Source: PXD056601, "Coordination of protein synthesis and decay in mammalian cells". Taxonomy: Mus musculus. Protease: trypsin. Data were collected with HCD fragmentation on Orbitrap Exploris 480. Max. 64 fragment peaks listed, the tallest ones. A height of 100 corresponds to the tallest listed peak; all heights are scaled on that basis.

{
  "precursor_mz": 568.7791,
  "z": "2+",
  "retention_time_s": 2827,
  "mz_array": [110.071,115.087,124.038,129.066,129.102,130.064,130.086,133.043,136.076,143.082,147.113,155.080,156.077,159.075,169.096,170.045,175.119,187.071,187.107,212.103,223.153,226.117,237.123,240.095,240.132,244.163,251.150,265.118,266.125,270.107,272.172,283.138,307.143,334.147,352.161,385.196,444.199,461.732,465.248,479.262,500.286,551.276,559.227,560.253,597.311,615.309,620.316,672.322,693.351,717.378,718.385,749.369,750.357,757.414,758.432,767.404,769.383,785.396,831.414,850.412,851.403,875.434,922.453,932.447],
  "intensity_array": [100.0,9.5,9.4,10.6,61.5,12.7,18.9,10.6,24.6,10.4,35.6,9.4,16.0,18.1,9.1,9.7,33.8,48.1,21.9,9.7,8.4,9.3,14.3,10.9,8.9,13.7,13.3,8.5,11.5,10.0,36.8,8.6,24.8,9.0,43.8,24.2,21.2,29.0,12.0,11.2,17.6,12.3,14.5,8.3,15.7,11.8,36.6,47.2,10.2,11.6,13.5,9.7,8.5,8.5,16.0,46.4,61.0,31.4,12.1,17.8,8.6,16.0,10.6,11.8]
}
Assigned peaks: 147.113 [y1 +K], 307.143 [y2 +C(+57.02)], 444.199 [y3 +H], 559.227 [y4 +D], 672.322 [y5 +I], 785.396 [y6 +L], 922.453 [y7 +H], 461.732 [y7^2+], 352.161 [b3 +DVH], 465.248 [b4 +L], 693.351 [b6 +ID], 129.102 [y1-18], 130.086 [y1-17], 334.147 [b3-18], 187.107 [a2], 479.262 [int. HLID], 110.071 [imm. H], 133.043 [imm. C(cam)]
First choice: DVHLIDHC(+57.02)K
Probability correct: 99%
Modified residues: carbamidomethylation on C8
Formula: C48H77N15O15S
Theoretical neutral mass: 1135.5444 Da
Intensity explained: 41%
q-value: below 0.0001
Protein match: Protein O-glucosyltransferase 1 (Poglut1, Q8BYB9)
Residues: 256-264
Neutral mass: 1135.544 Da
Stretches of unproven order: D1-V2